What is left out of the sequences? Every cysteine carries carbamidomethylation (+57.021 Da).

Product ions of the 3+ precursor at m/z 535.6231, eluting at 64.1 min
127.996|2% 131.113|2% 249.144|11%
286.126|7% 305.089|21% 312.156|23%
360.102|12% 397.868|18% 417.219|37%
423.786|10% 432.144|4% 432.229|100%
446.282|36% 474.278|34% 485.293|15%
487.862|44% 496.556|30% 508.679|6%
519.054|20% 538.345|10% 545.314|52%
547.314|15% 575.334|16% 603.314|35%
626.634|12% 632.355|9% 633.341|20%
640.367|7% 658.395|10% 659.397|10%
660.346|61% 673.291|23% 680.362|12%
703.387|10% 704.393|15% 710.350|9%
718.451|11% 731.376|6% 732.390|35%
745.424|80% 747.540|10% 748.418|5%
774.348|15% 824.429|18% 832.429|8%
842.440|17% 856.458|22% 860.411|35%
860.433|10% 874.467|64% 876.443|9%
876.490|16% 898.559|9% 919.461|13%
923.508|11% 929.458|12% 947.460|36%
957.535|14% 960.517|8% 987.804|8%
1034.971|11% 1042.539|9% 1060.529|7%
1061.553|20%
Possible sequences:
- RFGLEGAESLIPGMK | 0.99
Precursor error: +5.1 ppm; Matched intensity: 45%; Species: Chlamydomonas reinhardtii
What each peak is: {"y4": 432.229, "y5": 545.314, "y6": 658.395, "y7": 745.424, "y8": 874.467, "b4": 474.278, "b5": 603.314, "b6": 660.346, "b7": 731.376, "b8": 860.433, "b9": 947.460, "b10": 1060.529, "y8-H2O": 856.458, "b9-H2O": 929.458, "b10-H2O": 1042.539, "a7": 703.387, "a8": 832.429, "a9": 919.461}

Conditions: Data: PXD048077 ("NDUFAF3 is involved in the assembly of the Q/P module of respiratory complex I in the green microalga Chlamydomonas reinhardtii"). The sample is from Chlamydomonas reinhardtii. The proteins had been digested by trypsin. Note that the instrument was Q Exactive.